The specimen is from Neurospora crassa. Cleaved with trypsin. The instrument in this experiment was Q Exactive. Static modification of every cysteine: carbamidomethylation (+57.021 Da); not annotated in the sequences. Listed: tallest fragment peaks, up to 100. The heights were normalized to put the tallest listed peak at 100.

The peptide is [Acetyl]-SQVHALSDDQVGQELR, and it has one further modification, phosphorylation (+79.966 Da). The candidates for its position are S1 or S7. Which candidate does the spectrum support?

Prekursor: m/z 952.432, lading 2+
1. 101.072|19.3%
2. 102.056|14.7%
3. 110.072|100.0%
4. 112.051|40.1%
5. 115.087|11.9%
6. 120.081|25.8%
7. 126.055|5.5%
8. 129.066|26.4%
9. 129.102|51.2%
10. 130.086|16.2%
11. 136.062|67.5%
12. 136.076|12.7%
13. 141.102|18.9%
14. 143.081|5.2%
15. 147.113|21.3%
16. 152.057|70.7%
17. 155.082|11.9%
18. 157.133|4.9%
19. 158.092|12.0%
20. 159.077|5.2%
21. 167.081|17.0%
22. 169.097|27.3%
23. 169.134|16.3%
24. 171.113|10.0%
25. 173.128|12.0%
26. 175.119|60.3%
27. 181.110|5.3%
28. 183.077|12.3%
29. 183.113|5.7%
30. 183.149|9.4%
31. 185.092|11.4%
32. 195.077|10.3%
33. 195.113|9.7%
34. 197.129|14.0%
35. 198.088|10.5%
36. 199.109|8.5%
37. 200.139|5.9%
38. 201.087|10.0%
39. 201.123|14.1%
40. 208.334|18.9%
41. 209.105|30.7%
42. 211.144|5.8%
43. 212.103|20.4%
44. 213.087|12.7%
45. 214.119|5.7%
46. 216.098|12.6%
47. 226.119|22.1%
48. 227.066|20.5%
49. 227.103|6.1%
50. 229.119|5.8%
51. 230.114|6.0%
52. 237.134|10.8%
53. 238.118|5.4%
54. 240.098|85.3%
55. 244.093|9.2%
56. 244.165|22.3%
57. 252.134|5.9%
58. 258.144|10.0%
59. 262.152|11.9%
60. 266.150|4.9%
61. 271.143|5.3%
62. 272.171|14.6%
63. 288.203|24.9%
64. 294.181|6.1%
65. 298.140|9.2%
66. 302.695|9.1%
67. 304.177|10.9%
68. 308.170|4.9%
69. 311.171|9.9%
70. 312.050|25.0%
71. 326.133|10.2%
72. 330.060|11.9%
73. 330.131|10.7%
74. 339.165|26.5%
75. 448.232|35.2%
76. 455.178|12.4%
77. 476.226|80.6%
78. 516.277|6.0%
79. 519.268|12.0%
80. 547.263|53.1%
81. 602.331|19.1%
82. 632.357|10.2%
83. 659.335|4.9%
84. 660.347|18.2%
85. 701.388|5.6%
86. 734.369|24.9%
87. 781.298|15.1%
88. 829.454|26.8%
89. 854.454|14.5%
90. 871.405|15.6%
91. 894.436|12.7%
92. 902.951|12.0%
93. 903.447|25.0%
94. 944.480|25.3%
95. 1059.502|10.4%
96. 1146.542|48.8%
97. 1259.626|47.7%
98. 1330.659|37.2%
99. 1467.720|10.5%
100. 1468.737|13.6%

S1 is the modified position, so the peptide reads [Acetyl]-S[Phospho]QVHALSDDQVGQELR. Checked against y10 at 1146.542, y11 at 1259.626 and y12 at 1330.659: S1 fits, no fit for S7.

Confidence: 99%
Fragment matches: 101.072 imm Q, 102.056 imm E, 110.072 imm H, 158.092 y1-NH3, 175.119 y1, 240.098 b2-H3PO4, 288.203 y2, 308.170 int. VHA, 339.165 b3-H3PO4, 476.226 b4-H3PO4, 547.263 b5-H3PO4, 602.331 y5, 660.347 b6-H3PO4, 701.388 y6, 734.369 y13++, 829.454 y7, 903.447 parent-H3PO4++, 944.480 y8, 1059.502 y9, 1146.542 y10, 1259.626 y11, 1330.659 y12, 1467.720 y13